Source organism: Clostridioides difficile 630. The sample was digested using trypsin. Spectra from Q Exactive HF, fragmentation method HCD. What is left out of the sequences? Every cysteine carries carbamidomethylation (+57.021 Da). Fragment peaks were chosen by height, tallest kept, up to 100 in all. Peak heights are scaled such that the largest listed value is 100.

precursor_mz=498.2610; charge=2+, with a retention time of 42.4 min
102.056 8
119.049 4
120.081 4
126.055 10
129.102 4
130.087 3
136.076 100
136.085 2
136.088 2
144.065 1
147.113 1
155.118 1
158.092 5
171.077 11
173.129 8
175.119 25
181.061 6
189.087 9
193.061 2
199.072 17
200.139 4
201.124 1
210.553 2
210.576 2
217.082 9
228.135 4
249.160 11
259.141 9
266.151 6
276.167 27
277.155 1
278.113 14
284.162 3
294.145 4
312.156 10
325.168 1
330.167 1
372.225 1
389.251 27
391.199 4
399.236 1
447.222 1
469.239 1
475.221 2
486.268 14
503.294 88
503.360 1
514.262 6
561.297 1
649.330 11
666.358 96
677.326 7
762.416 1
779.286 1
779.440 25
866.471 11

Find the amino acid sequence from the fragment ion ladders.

The precursor appears at m/z 498.2610 with charge 2+; its neutral mass is 994.507 Da.

y ions, from the C-terminus, starting at water plus a proton (19.018):
y1 175.119: +156.101 = R
y2 276.167: +101.048 = T
y3 389.251: +113.084 = L/I
y4 503.294: +114.043 = N
y5 666.358: +163.064 = Y
y6 779.440: +113.082 = L/I
y7 866.471: +87.031 = S
Subtracting the last y ion from MH+: 129.04 = E

Reading from the N-terminal end, the b series starts at a proton (1.007):
b2 217.082: +216.075 = a gap consistent with D + T, or E + S
b3 330.167: +113.085 = L/I

So the match is ESLYNITR, and its mass works out to 994.508 Da. Telling L from I takes more than these masses.

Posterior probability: 99%
Assignments: {"y1": 175.119, "y2": 276.167, "y3": 389.251, "y4": 503.294, "y5": 666.358, "y6": 779.440, "y7": 866.471, "b2": 217.082, "b3": 330.167, "y1-NH3": 158.092, "y2-NH3": 259.141, "y3-NH3": 372.225, "y4-NH3": 486.268, "y5-NH3": 649.330, "y5-NH3++": 325.168, "y6-NH3": 762.416, "b2-H2O": 199.072, "b3-H2O": 312.156, "b4-H2O": 475.221, "a1": 102.056, "a2": 189.087, "internal-SL-CO": 173.129, "internal-NI-CO": 200.139, "internal-SL": 201.124, "internal-NI": 228.135, "internal-LY-CO": 249.160, "internal-LY": 277.155, "internal-YN": 278.113, "internal-LYN": 391.199, "Imm-Y": 136.076}